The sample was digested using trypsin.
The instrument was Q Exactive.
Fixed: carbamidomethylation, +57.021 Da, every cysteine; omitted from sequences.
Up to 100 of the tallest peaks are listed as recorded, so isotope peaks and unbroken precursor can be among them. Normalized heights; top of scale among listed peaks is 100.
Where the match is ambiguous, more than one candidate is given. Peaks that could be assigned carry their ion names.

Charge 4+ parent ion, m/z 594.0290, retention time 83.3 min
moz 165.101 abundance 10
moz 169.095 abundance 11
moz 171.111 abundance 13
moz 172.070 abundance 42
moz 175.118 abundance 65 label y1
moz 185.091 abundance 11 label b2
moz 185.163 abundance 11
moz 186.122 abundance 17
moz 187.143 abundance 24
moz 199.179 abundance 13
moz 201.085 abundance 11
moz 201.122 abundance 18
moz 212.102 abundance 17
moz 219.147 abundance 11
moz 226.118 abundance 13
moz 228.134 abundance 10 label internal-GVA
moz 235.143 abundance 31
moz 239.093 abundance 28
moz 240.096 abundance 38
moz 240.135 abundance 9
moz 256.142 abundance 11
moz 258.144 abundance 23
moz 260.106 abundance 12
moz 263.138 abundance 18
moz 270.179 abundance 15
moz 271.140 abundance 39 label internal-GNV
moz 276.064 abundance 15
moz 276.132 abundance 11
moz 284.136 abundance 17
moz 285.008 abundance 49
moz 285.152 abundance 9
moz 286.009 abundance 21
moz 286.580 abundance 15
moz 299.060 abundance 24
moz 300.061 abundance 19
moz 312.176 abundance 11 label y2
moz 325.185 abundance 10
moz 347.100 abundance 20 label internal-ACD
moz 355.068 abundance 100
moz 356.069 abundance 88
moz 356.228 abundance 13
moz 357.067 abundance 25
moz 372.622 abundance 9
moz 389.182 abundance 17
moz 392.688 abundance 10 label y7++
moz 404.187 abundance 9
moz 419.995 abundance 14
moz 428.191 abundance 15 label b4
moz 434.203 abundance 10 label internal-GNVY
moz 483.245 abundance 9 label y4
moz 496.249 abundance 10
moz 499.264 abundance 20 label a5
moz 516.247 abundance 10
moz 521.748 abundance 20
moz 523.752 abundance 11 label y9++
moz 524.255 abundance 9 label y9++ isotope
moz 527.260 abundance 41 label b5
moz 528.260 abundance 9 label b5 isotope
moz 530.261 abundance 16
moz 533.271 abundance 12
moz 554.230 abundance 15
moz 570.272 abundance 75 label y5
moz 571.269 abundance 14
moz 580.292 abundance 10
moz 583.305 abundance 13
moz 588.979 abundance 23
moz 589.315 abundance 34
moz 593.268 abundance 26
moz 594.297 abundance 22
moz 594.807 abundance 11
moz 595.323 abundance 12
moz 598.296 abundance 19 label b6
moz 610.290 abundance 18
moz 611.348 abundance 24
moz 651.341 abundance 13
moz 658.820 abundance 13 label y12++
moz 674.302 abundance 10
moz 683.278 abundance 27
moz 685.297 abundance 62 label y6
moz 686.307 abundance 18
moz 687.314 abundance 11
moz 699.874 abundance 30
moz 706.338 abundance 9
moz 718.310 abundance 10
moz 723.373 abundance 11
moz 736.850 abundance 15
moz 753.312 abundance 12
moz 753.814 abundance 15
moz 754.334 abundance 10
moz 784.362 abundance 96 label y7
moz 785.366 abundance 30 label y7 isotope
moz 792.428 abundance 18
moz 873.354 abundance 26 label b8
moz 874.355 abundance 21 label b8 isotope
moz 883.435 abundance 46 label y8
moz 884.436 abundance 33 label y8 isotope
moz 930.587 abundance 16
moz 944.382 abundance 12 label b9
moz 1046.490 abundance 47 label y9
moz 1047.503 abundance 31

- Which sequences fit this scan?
  SPWGVACDALGNVYVVDSGNHR
Chance of being right: 99%
Competing matches: none

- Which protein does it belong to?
  Putative NHL repeat protein (NITMOv2_1342, A0A0K2G9Z7), residues 365 to 386.

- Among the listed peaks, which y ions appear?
  y1, y2, y4, y5, y6, y7, y8, y9 and y12.

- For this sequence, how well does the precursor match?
  Computed m/z 594.0315, giving -4.2 ppm error.